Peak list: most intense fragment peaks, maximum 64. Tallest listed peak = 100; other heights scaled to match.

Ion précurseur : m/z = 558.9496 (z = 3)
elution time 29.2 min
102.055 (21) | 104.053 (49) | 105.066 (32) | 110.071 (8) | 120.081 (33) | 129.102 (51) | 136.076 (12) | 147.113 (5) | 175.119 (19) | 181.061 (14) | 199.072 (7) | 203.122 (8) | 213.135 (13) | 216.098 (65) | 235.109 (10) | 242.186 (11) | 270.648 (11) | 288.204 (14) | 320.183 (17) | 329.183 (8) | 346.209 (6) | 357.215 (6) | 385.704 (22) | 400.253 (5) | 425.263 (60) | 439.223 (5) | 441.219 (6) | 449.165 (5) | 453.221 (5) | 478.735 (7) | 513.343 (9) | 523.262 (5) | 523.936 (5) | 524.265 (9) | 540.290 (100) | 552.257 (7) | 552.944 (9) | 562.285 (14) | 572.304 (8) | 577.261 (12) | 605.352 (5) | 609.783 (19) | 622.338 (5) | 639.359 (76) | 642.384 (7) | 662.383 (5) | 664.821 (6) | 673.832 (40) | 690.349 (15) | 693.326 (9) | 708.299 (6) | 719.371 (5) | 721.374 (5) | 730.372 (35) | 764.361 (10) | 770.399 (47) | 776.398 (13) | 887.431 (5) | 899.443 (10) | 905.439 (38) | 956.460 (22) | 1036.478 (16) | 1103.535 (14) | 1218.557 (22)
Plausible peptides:
1. SQLKDFGEMVDHLR 0.99
Molecular formula: C72H115N21O23S | Precursor mass error: +4.4 ppm | Bonds covered: 12 of 13 | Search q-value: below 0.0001 | Protein: Intermediate filament protein:ATP/GTP-binding site motif A (P-loop):AAA ATPase (MMP0676, Q6LZF3) | Species: Methanococcus maripaludis | Residues whose order the peaks leave open: S1-Q2
Fragment assignments: 175.119 [y1]; 288.204 [y2]; 425.263 [y3]; 213.135 [y3 2+]; 540.290 [y4]; 270.648 [y4 2+]; 639.359 [y5]; 320.183 [y5 2+]; 770.399 [y6]; 385.704 [y6 2+]; 899.443 [y7]; 956.460 [y8]; 478.735 [y8 2+]; 1103.535 [y9]; 1218.557 [y10]; 609.783 [y10 2+]; 673.832 [y11 2+]; 730.372 [y12 2+]; 216.098 [b2]; 329.183 [b3]; 572.304 [b5]; 719.371 [b6]; 776.398 [b7]; 905.439 [b8]; 453.221 [b8 2+]; 1036.478 [b9]; 523.262 [y4-NH3]; 441.219 [y7-H2O 2+]; 664.821 [y11-H2O 2+]; 721.374 [y12-H2O 2+]; 199.072 [b2-NH3]; 887.431 [b8-H2O]; 552.944 [parent-H2O 3+]; 357.215 [int(LKD)]; 449.165 [int(DFGE)]; 102.055 [imm E]; 104.053 [imm M]; 110.071 [imm H]; 120.081 [imm F]
Further peaks fit a co-eluting peptide: KLSAIEPVEKNIFAMSEAQK [z=4] - 147.113 [y1]; 242.186 [b2]; 346.209 [y3]; 400.253 [b4]; 513.343 [b5]; 562.285 [y5]; 642.384 [b6]; 693.326 [y6]; 764.361 [y7]

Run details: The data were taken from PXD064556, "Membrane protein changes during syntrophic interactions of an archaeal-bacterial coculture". Species in the dataset: Nitratidesulfovibrio vulgaris str. Hildenborough and Methanococcus maripaludis S2. The sample: treatment: monoculture; material: whole cells; medium: CCMA medium, anaerobic, 37 °C; time: stationary phase. Proteins were digested with trypsin. The mass spectrometer used was Orbitrap Exploris 480, with HCD as the fragmentation method.